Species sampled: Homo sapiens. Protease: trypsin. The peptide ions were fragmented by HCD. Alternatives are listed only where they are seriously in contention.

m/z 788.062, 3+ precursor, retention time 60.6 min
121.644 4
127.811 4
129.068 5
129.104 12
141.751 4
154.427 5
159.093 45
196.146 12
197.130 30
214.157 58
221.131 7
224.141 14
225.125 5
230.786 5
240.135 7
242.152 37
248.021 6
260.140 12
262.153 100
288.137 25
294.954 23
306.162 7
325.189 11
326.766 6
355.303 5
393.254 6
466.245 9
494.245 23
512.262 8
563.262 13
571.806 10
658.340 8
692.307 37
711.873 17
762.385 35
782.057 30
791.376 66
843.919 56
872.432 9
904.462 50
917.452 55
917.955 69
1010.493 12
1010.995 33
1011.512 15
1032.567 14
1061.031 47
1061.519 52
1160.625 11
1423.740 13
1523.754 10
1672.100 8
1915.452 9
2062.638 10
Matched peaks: 262.153 [y2 +SR]; 563.262 [y4 +WD]; 692.307 [y5 +E]; 791.376 [y6 +V]; 904.462 [y7 +I]; 1160.625 [y9 +QK]; 1523.754 [y12 +TFD]; 762.385 [y12^2+]; 843.919 [y13^2+ +Y]; 917.452 [y14^2+ +F]; 1010.493 [y15^2+ +W]; 242.152 [b2 +QL]; 571.806 [y9-H2O^2+]; 224.141 [b2-H2O]; 225.125 [b2-NH3]; 325.189 [b3-H2O]; 658.340 [b5-H2O]; 214.157 [a2]; 782.057 [prec-H2O^3+]; 260.140 [internal-TW-CO]; 288.137 [internal-TW]; 159.093 [imm. W]; 917.955 [y14^2+ iso1]
Sequences that fit:
1. QLTWFYTFDQKIVEWDSR | confident, 99%
Modified residues: none
Elemental formula: C112H156N26O31
Theoretical neutral mass: 2361.1430 Da
Protein: CD48 antigen (CD48, P09326)
Residues: 55-72
Protein's organism: Homo sapiens
Precursor neutral mass: 2361.164 Da